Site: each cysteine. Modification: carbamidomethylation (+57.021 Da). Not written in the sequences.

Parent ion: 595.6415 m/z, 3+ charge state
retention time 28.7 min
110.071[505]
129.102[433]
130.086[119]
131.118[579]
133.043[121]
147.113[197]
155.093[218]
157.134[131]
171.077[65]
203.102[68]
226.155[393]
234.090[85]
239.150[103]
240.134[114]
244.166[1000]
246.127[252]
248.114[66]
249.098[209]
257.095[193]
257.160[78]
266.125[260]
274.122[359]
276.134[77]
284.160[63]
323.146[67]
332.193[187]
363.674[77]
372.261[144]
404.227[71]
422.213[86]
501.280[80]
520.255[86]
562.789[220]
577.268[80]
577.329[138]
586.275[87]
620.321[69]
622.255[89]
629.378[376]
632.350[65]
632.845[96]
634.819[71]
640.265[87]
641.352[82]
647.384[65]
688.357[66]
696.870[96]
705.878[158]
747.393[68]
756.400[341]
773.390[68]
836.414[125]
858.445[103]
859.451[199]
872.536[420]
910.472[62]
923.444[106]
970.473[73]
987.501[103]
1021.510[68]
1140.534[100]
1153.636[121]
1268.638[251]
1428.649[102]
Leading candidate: LCTEQGSHPKFQKPK
Certainty: 99%
Formula: C78H125N23O23S
Protein match: Myosin-11 (MYH11, P35749)
Taxon: Homo sapiens
Order not fixed by the main ion series: G6-H8, P9-K10, F11-Q12
Peak labels: 244.166 = y2; 110.071 = Imm-H; 129.102 = y1-H2O; 872.536 = y7; 226.155 = y2-H2O; 629.378 = internal-PKFQK; 274.122 = b2; 756.400 = y13^2; 246.127 = a2; 147.113 = y1; 705.878 = y12^2; 372.261 = y3; 577.329 = y10^2; 836.414 = y14^2; 1153.636 = y10; 133.043 = Imm-C(cam); 130.086 = y1-NH3; 696.870 = y12-H2O^2; 632.845 = y11-NH3^2; 641.352 = y11^2; 501.280 = internal-PKFQ; 257.160 = internal-QK; 276.134 = internal-FQ; 404.227 = internal-KFQ; 747.393 = y13-H2O^2; 647.384 = y5; 632.350 = y11-H2O^2

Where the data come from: Material from Homo sapiens was analysed. The sample: clinical group: histologically normal; time: adult; material: gallbladder; extract: basic reversed-phase peptide fractionation; method: basic reversed-phase fractionation, LTQ Orbitrap Elite; fraction: 02. Proteins were subjected to digestion with trypsin. The technique used to fragment the peptides was HCD.